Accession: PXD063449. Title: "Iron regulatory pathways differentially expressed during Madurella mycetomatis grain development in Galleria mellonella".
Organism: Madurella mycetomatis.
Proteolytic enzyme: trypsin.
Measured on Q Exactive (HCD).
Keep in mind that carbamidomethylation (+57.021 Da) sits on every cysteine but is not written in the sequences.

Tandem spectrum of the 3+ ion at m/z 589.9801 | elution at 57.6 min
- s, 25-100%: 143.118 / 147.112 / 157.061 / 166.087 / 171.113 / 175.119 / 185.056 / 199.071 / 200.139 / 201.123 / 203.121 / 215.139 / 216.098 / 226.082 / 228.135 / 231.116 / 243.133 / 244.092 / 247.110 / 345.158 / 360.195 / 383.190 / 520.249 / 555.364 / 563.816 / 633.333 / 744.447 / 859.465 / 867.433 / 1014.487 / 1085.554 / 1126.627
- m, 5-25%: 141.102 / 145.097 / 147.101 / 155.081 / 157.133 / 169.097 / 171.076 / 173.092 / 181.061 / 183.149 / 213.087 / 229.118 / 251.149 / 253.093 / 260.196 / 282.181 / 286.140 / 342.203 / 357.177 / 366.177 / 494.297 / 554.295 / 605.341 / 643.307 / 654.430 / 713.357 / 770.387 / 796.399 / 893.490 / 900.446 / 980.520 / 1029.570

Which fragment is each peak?
y1 +K (147.112), y2 +I (260.196), y4 +YA (494.297), y6 +HL (744.447), y7 +D (859.465), y9 +GI (1029.570), y10 +P (1126.627), y10 2+ (563.816), b2 +NE (244.092), b3 +I (357.177), b2-H2O (226.082), a2 (216.098), int(GLD) (286.140), int(IDH) (366.177), int(GLDP) (383.190), int(PGIDH) (520.249), int(PGIDHL) (633.333)

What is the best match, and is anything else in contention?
{"NEIGLDPGIDHLYAIK": "99%"}

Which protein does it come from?
Saccharopine dehydrogenase [NADP(+), L-glutamate-forming] (MMYC01_204197, A0A175W342), residues 122 to 137.

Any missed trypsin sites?
None.

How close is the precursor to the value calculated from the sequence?
Calculation gives m/z 589.9807, hence an error of -1.0 ppm.